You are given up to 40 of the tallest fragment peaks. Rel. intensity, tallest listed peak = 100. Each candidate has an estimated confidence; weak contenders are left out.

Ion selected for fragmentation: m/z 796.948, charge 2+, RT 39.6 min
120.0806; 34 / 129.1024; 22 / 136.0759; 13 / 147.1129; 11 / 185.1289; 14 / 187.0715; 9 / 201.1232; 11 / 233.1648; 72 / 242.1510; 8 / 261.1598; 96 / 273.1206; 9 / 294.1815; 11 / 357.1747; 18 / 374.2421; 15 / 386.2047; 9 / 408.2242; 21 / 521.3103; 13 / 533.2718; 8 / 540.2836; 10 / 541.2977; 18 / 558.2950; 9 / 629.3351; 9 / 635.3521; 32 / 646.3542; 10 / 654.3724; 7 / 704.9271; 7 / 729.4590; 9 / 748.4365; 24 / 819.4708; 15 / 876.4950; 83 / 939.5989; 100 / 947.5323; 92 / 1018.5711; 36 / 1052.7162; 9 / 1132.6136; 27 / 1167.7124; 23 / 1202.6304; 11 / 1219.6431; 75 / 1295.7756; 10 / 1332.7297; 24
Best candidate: LFISNAAGAINLNFK 99%
Chemical formula: C74H117N19O20; Matched intensity: 76%; Bond coverage: 13 of 14; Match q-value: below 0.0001; From protein: Purine nucleoside phosphorylase (Celly_0806, F0RCG1); Position in protein: 107-121
Fragment annotation: 120.0806 [imm. F]; 129.1024 [y1-H2O]; 147.1129 [y1]; 185.1289 [int(AI)]; 201.1232 [int(IS)]; 233.1648 [a2]; 242.1510 [int(GAI)]; 261.1598 [b2]; 273.1206 [int(SNA)]; 294.1815 [y2]; 374.2421 [b3]; 386.2047 [int(ISNA)]; 408.2242 [y3]; 521.3103 [y4]; 558.2950 [b5-NH3]; 629.3351 [b6-NH3]; 635.3521 [y5]; 646.3542 [b6]; 748.4365 [y6]; 819.4708 [y7]; 876.4950 [y8]; 947.5323 [y9]; 1018.5711 [y10]; 1132.6136 [y11]; 1219.6431 [y12]; 1332.7297 [y13]

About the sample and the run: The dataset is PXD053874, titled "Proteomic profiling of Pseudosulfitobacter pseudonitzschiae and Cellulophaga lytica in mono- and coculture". The study covers Cellulophaga lytica and Pseudosulfitobacter pseudonitzschiae. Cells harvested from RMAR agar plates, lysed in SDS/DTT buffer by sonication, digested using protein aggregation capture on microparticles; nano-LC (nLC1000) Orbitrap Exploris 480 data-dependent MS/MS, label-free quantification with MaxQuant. The sample: material: cells from agar colonies; medium: RMAR agar (1.2% agar). Proteins were cut into peptides with trypsin. Fragmentation was carried out by HCD, with Orbitrap Exploris 480 as the instrument.